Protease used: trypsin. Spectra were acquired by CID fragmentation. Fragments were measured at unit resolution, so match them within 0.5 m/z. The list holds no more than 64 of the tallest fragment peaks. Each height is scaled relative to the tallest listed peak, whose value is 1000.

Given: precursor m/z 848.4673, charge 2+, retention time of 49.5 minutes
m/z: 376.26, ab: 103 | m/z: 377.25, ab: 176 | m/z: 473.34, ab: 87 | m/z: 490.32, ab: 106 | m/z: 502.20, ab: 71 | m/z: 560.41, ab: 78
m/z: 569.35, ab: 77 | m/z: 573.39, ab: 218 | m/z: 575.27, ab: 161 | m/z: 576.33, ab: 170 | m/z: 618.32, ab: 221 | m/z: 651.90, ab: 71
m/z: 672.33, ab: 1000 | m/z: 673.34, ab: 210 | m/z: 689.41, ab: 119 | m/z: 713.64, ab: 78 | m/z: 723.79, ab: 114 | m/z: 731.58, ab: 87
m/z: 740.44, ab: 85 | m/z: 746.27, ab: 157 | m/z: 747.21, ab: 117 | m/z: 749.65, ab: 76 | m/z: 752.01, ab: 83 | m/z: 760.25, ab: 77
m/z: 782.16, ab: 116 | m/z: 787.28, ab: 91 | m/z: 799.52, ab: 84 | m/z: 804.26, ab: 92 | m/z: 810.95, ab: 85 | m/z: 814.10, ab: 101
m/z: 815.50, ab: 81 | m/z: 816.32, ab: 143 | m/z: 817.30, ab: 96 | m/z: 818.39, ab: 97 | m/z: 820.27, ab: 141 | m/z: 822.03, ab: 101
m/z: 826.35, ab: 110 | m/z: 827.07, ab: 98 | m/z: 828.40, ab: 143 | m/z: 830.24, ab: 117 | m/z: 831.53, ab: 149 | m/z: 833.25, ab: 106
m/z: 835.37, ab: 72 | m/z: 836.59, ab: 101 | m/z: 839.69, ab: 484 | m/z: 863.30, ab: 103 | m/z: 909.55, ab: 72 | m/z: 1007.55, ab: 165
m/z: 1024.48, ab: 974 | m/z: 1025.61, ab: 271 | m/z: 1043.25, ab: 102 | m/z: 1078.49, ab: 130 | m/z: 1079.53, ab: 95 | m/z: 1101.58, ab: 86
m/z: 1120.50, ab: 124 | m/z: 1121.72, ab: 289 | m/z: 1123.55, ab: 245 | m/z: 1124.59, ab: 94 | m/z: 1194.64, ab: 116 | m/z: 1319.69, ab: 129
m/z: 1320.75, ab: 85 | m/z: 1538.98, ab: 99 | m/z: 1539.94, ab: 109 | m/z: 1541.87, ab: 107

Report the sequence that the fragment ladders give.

Precursor m/z 848.4673, charge 2+, neutral mass 1694.920 Da.

y series read C-terminus first; origin at water plus a proton (19.018):
y 573.39: +554.37 = a gap, not read here
y 672.33: +98.94 = V
y 787.28: +114.95 = D
y 1007.55: +220.27 = a gap that may be G + Y (this step gives no order)
y 1078.49: +70.94 = A
y 1319.69: +241.20 = a gap that may be L/I + Q (this step gives no order)
Step from the last y ion to MH+: 376.24 = F with the terminal +229.16

b series from the N-terminal end, starting value H+ (1.007):
b1 377.25: +376.24 = F with the terminal +229.16
b2 490.32: +113.07 = L/I
b3 618.32: +128.00 = Q
b4 689.41: +71.09 = A
b5 746.27: +56.86 = G
b6 909.55: +163.28 = Y
b7 1024.48: +114.93 = D
b8 1123.55: +99.07 = V
Subtract the last b ion from the whole peptide (MH+, less water): 554.37 = a gap, not read here

Reading, N- to C-terminus: (tmt)-FLQAGYDV(554.37 Da) (unresolved stretches are given as masses). Mass does not tell L from I, so L stands for either.

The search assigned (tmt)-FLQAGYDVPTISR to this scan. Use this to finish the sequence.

Gap 554.37 -> PTISR (554.318)
Whole peptide: calculated 1694.919 Da, measured 1694.920.

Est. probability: 99%
Explained peaks: y5+ = 573.39 | y6+ = 672.33 | y7+ = 787.28 | y9+ = 1007.55 | y10+ = 1078.49 | y12+ = 1319.69 | b1+ = 377.25 | b2+ = 490.32 | b3+ = 618.32 | b4+ = 689.41 | b5+ = 746.27 | b6+ = 909.55 | b7+ = 1024.48 | b8+ = 1123.55 | precursor-H2O++ = 839.69 | y6+ M+1 = 673.34 | b7+ M+1 = 1025.61 | y10+ M+1 = 1079.53 | b8+ M+1 = 1124.59 | y12+ M+1 = 1320.75